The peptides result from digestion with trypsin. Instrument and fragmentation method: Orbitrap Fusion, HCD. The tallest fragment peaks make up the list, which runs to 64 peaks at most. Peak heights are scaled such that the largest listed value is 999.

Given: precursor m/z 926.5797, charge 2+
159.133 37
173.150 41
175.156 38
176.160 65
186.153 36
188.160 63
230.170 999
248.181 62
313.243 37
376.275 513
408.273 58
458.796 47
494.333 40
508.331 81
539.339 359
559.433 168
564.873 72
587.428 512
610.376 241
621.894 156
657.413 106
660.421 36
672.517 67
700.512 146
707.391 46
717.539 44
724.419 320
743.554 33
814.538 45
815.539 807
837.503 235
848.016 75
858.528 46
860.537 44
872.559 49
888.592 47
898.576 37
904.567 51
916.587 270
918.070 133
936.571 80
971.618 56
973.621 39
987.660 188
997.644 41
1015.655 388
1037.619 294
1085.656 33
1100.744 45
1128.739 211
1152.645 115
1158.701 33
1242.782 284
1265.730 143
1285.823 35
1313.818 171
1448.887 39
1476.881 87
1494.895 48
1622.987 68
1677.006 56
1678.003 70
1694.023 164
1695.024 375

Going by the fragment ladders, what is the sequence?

A neutral mass of 1851.145 Da follows from the precursor at m/z 926.5797 with charge 2+.

The y series is read from the C-terminus and starts from water plus a proton (19.018):
y1 376.275: +357.257 = K(+229.16)
y2 539.339: +163.064 = Y
y3 610.376: +71.037 = A
y4 724.419: +114.043 = N
y5 837.503: +113.084 = L/I
y6 936.571: +99.068 = V
y7 1037.619: +101.048 = T
y8 1152.645: +115.026 = D
y9 1265.730: +113.085 = L/I
Difference between MH+ and the last y ion: 586.42 = K(+229.16) with the terminal +229.16

b ladder, read from the N-terminal end, beginning with a proton (1.007):
b1 587.428: +586.421 = K(+229.16) with the terminal +229.16
b2 700.512: +113.084 = L/I
b3 815.539: +115.027 = D
b4 916.587: +101.048 = T
b5 1015.655: +99.068 = V
b6 1128.739: +113.084 = L/I
b7 1242.782: +114.043 = N
b8 1313.818: +71.036 = A
b9 1476.881: +163.063 = Y
From the end of the b ladder to the whole peptide (MH+, less water): 357.26 = K(+229.16)

This spectrum was matched to [TMT6plex]-K[TMT6plex]LDTVINAYK[TMT6plex], which has a computed mass of 1851.144 Da. The ladders do not distinguish L from I.

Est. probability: 99%
Annotated peaks: 230.17 cleaved tag; 815.54 b3; 376.28 y1; 587.43 b1; 1015.66 b5; 539.34 y2; 724.42 y4; 1037.62 y7; 1242.78 b7; 916.59 b4; 610.38 y3; 837.50 y5; 1128.74 b6; 987.66 a5; 1313.82 b8; 559.43 a1; 621.89 b7^2+; 700.51 b2; 1265.73 y9; 918.07 prec-NH3^2+; 1152.65 y8; 657.41 b8^2+; 1476.88 b9; 508.33 b5^2+; 936.57 y6; 564.87 b6^2+; 672.52 a2; 888.59 a4; 707.39 y4-NH3; 1100.74 a6; 997.64 b5-H2O; 1448.89 a9; 898.58 b4-H2O; 1285.82 a8